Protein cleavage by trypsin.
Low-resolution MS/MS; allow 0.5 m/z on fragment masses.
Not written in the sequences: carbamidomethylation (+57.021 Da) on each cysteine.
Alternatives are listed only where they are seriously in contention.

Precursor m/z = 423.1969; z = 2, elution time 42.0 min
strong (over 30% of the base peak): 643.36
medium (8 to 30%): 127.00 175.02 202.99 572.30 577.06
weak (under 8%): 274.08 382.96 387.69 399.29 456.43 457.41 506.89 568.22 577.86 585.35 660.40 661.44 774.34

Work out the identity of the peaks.
572.30 = y4; 643.36 = y5; 774.34 = y6; 387.69 = y6^2; 202.99 = b2; 274.08 = b3; 175.02 = a2

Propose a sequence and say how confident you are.
AMADYFK
Posterior probability: 99%
Also possible: none

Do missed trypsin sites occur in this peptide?
None.

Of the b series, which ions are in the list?
b2 and b3.

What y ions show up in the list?
y4, y5 and y6.

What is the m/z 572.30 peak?
The ion y4 accounts for m/z 572.30: the last 4 residues (DYFK), charge 1+.